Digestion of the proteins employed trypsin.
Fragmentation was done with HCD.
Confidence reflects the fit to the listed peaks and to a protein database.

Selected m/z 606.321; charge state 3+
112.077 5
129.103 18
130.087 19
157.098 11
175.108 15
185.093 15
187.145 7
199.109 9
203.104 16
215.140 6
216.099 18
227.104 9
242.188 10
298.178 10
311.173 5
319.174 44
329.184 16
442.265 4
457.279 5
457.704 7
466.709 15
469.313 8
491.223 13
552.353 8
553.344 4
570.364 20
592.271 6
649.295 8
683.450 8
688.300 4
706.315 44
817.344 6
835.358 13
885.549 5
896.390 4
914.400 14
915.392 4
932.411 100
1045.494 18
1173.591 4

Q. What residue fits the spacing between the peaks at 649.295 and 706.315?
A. Difference 57.020, in line with glycine (G) (residue mass 57.021).

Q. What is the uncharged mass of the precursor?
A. With 1.00728 as the proton mass, (m/z − 1.00728) × 3 = 1815.941 Da.

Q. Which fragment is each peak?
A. y10 at 932.411; y8 at 706.315; y3 at 319.174; y11 at 1045.494; TN internal at 216.099; ITN internal at 329.184; b2 at 203.104; y10^2 at 466.709; a2 at 175.108; b2-H2O at 185.093; y10-H2O at 914.400; y5 at 491.223; y9 at 835.358; LK internal at 242.188; b3-H2O at 298.178; PE-CO internal at 199.109; PE internal at 227.104; y7 at 649.295; NLKI internal at 469.313; TI-CO internal at 187.145; y10-H2O^2 at 457.704; TI internal at 215.140; y9-H2O at 817.344; y6 at 592.271; TNLK internal at 457.279; ITN-H2O internal at 311.173; b8 at 885.549; y12 at 1173.591; y10-NH3 at 915.392; y8-H2O at 688.300; ITNL internal at 442.265

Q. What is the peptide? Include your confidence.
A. TTITNLKIPEGGTGDSGR [confident]